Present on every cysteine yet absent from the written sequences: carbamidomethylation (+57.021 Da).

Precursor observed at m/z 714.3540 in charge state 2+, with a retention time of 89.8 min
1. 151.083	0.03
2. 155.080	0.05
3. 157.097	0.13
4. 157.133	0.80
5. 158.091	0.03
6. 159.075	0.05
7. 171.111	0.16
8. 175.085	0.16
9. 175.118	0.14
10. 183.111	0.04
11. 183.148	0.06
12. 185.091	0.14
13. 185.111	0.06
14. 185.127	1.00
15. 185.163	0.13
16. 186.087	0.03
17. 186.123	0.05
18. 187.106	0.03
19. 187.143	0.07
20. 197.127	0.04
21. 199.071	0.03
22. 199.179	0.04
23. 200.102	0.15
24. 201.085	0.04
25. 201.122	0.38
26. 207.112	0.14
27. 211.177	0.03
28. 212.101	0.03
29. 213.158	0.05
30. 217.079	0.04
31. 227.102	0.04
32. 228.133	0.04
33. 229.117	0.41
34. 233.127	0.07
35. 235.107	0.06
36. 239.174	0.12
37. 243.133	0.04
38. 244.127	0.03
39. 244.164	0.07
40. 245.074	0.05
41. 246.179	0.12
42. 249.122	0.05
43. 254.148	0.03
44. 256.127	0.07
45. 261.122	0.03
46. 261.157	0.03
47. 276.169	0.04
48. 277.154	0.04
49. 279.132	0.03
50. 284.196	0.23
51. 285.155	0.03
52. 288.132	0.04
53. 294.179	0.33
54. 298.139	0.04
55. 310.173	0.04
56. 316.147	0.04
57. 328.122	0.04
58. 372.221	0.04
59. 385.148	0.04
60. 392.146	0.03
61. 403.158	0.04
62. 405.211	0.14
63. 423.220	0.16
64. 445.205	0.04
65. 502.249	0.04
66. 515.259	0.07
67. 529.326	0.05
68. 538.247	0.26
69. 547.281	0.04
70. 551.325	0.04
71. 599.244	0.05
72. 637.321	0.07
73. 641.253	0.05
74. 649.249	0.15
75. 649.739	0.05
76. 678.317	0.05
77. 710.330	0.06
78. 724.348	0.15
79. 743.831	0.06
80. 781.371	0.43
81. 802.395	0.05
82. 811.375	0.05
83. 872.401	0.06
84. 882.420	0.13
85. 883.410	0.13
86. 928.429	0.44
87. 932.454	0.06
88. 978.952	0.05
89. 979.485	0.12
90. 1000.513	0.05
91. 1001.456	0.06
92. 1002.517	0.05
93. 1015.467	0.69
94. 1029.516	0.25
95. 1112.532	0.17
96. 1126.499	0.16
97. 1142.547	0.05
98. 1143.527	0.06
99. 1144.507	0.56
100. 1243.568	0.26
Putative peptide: ALVESFGSVDEFK - very high, 99%
Formula: C65H98N14O22 | Calculated mass: 1426.6980 Da | Precursor neutral mass: 1426.693 Da | Order taken from the database: A1-L2, F12-K13
Matched peaks:
294.179,y2 +FK
423.220,y3 +E
538.247,y4 +D
637.321,y5 +V
724.348,y6 +S
781.371,y7 +G
928.429,y8 +F
1015.467,y9 +S
1144.507,y10 +E
1243.568,y11 +V
185.127,b2 +AL
284.196,b3 +V
276.169,y2-H2O
277.154,y2-NH3
405.211,y3-H2O
1126.499,y10-H2O
157.133,a2
185.163,int LV-CO
187.106,int SV
199.071,int ES-H2O
201.122,int VE-CO
207.112,int SF-CO
213.158,int LV
217.079,int ES
229.117,int VE
235.107,int SF
244.127,int GSV
245.074,int DE
298.139,int VES-H2O
316.147,int VES

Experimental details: The peptides result from digestion with trypsin. The data come from Q Exactive.